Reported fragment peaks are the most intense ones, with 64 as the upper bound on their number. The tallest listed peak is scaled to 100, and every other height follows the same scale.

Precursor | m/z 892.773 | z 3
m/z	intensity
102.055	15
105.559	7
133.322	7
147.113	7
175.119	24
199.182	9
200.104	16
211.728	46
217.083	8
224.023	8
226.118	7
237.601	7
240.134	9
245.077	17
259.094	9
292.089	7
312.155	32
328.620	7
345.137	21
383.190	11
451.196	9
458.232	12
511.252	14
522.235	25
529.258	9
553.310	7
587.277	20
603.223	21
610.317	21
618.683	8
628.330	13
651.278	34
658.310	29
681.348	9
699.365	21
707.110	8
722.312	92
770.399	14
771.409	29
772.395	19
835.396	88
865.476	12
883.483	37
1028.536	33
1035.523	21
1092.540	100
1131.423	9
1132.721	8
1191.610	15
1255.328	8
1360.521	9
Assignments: 175.119 is y1 +R; 451.196 is y3 +M[Oxidation]E; 522.235 is y4 +A; 651.278 is y5 +E; 722.312 is y6 +A; 835.396 is y7 +I; 1035.523 is y9 +SL; 1092.540 is y10 +G; 1191.610 is y11 +V; 217.083 is b2 +ES; 529.258 is b5 +IAQ; 628.330 is b6 +V; 699.365 is b7 +A; 770.399 is b8 +A; 883.483 is b9 +I; 458.232 is y4-CH4SO; 587.277 is y5-CH4SO; 1028.536 is y10-CH4SO; 312.155 is b3-H2O; 383.190 is b4-H2O; 511.252 is b5-H2O; 610.317 is b6-H2O; 681.348 is b7-H2O; 865.476 is b9-H2O; 102.055 is a1; 200.104 is AQ internal; 245.077 is DE internal; 259.094 is EE internal; 345.137 is SAAD internal
Proposed sequence: ESIAQVAAISAADEEVGSLIAEAM[Oxidation]ER
Est. probability: 99%
Theoretical neutral mass: 2675.2960 Da
Intensity explained: 73%
Backbone bonds with an ion: 15 of 25
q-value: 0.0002
Measured neutral mass: 2675.297 Da

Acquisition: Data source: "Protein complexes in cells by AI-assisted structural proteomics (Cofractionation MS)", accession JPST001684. This one is from Bacillus subtilis subsp. subtilis str. 168. Sample details: strain: 168. The sample was digested using trypsin. These spectra were measured on Q Exactive.